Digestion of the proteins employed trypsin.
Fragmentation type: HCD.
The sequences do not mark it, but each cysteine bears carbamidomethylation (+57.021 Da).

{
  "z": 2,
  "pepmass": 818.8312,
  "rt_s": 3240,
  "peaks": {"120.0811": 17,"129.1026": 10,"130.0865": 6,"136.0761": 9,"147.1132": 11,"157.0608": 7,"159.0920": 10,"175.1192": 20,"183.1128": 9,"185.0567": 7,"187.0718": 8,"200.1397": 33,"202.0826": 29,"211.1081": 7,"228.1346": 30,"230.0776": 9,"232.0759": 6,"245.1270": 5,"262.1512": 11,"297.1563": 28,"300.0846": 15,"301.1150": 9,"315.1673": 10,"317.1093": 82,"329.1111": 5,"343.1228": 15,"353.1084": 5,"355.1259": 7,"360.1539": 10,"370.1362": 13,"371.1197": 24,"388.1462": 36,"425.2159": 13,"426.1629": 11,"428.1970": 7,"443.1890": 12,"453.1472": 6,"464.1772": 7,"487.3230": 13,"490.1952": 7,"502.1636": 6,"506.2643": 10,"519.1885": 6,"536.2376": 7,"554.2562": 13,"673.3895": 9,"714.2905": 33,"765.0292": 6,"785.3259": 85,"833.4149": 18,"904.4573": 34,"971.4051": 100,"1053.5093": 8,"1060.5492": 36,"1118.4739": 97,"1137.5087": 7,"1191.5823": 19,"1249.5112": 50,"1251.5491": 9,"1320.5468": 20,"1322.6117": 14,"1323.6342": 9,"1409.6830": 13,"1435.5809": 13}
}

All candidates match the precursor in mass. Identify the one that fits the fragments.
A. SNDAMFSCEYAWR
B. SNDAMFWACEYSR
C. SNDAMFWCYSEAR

Selected: B, SNDAMFWACEYSR.

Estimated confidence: 99%
Annotated peaks: 120.0811 [immonium F], 136.0761 [immonium Y], 159.0920 [immonium W], 175.1192 [y1], 185.0567 [b2-NH3], 187.0718 [internal DA], 202.0826 [b2], 230.0776 [internal ND], 232.0759 [internal AC], 245.1270 [y2-NH3], 262.1512 [y2], 300.0846 [b3-NH3], 301.1150 [internal NDA], 317.1093 [b3], 360.1539 [a4], 370.1362 [b4-H2O], 371.1197 [b4-NH3], 388.1462 [b4], 425.2159 [y3], 453.1472 [internal CEY], 502.1636 [b5-NH3], 519.1885 [b5], 554.2562 [y4], 714.2905 [y5], 785.3259 [y6], 971.4051 [y7], 1118.4739 [y8], 1249.5112 [y9], 1320.5468 [y10], 1435.5809 [y11]
Likely interfering peptide: NLSMMGVACGEGGLIK (2+), giving 147.1132 [y1], 228.1346 [b2], 315.1673 [b3], 487.3230 [y5], 673.3895 [y7], 833.4149 [y8], 904.4573 [y9], 1060.5492 [y11], 1191.5823 [y12]